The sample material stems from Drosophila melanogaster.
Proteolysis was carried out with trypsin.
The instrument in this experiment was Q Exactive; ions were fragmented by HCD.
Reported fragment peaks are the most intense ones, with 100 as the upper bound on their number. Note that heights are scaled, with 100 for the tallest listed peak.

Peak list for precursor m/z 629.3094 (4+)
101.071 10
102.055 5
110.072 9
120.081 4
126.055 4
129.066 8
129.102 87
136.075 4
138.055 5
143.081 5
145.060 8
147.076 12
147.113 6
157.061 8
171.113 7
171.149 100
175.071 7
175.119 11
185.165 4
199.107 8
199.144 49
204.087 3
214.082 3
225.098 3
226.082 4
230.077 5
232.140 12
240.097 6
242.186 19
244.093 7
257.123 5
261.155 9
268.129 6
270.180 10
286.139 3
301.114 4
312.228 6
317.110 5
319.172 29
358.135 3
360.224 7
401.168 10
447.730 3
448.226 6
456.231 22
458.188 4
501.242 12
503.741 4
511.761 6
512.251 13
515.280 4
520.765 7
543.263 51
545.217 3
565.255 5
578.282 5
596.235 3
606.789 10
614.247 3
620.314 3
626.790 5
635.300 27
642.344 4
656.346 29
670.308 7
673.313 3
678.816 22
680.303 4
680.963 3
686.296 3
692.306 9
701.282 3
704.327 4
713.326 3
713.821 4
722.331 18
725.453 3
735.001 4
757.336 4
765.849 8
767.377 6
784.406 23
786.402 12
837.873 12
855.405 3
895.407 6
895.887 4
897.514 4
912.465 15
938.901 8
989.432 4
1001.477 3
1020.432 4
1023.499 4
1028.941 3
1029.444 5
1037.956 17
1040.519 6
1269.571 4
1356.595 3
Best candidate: VVLKPTSN[Deamidated]GSSSSGGDQQQLSHSGR (98%)
Elemental formula: C101H168N34O41 | Calculated mass: 2513.2106 Da | Precursor error: -0.8 ppm | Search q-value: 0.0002 | Order taken from the database: G9-S10
Annotation:
175.119: y(1)+
232.140: y(2)+
319.172: y(3)+
456.231: y(4)+
543.263: y(5)+
656.346: y(6)+
784.406: y(7)+
912.465: y(8)+
1040.519: y(9)+
520.765: y(9)++
578.282: y(10)++
606.789: y(11)++
635.300: y(12)++
678.816: y(13)++
722.331: y(14)++
765.849: y(15)++
837.873: y(17)++
938.901: y(19)++
989.432: y(20)++
1037.956: y(21)++
692.306: y(21)+++
735.001: y(22)+++
199.144: b(2)+
312.228: b(3)+
725.453: b(7)+
767.377: y(7)-NH3+
447.730: y(8)-H2O++
448.226: y(8)-NH3++
1023.499: y(9)-NH3+
511.761: y(9)-H2O++
512.251: y(9)-NH3++
626.790: y(12)-NH3++
670.308: y(13)-NH3++
713.326: y(14)-H2O++
713.821: y(14)-NH3++
757.336: y(15)-NH3++
1028.941: y(21)-H2O++
1029.444: y(21)-NH3++
171.149: a(2)+
145.060: int GS
147.076: int SS-CO
157.061: int SS-H2O
171.113: int PT-CO
175.071: int SS
199.107: int PT
225.098: int SH
230.077: int GGD
242.186: int LK
244.093: int DQ
257.123: int QQ
268.129: int PTS-H2O
286.139: int PTS
301.114: int GDQ
317.110: int SGGD
358.135: int GGDQ
401.168: int PTSN[Deamidated]
458.188: int PTSN[Deamidated]G
545.217: int PTSN[Deamidated]GS
101.071: Imm-Q
110.072: Imm-H